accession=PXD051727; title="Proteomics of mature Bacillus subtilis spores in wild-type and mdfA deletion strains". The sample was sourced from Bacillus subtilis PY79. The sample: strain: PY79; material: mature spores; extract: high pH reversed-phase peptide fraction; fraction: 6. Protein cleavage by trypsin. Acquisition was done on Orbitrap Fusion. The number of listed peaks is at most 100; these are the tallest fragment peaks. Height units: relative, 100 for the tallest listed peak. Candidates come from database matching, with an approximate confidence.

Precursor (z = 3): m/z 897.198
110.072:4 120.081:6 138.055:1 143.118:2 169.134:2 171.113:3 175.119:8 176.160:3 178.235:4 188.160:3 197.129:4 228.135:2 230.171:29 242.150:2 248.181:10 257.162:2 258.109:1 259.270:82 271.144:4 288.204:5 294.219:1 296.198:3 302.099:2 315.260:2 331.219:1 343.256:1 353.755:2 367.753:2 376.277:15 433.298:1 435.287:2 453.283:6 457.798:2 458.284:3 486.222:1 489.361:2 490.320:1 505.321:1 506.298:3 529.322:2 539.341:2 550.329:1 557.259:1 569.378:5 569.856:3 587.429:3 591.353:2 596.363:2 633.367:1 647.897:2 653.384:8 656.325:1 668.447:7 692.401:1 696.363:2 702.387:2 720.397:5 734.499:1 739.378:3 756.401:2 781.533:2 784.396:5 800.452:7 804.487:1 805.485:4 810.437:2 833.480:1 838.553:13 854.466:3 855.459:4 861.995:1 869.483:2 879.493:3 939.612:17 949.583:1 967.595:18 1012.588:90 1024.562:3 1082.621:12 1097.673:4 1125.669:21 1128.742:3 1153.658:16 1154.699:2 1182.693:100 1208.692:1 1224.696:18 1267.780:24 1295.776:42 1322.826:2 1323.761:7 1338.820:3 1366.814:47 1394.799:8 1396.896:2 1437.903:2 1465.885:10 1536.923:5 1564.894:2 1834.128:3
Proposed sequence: [TMT6plex]-K[TMT6plex]FYDIGIAVAADEGLVVPVVR
Match probability: 0.99
Molecular formula: C120[13C]8H207N27[15N]2O33
Calculated monoisotopic mass: 2688.5620 Da
Intensity explained: 68%
Bonds covered: 17 of 20
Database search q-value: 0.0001
Source protein: Dihydrolipoyllysine-residue succinyltransferase component of 2-oxoglutarate dehydrogenase complex (odhB, P16263)
Position in protein: 276-296
Taxon: Bacillus subtilis
Fragment assignments: 120.081 is F immonium; 143.118 is int. IG-CO; 169.134 is int. VP-CO; 171.113 is int. IG; 175.119 is y(1); 197.129 is int. VP; 230.171 is tag ion; 242.150 is int. GIA; 257.162 is y(2)-NH3; 258.109 is int. AAD; 294.219 is b(1)++; 296.198 is int. VVP; 302.099 is int. DEG; 367.753 is b(2)++; 453.283 is y(4)-NH3; 569.378 is y(5); 587.429 is b(1); 653.384 is y(13)-H2O++; 668.447 is y(6); 734.499 is b(2); 781.533 is y(7); 804.487 is b(11)++; 838.553 is y(8); 861.995 is b(12)++; 949.583 is y(9)-H2O; 967.595 is y(9); 1012.588 is b(4); 1082.621 is y(10); 1097.673 is a(5); 1125.669 is b(5); 1153.658 is y(11); 1154.699 is a(6); 1182.693 is b(6); 1208.692 is b(19)++; 1224.696 is y(12); 1267.780 is a(7); 1295.776 is b(7); 1323.761 is y(13); 1338.820 is a(8); 1366.814 is b(8); 1394.799 is y(14); 1465.885 is b(9); 1536.923 is b(10); 1564.894 is y(16)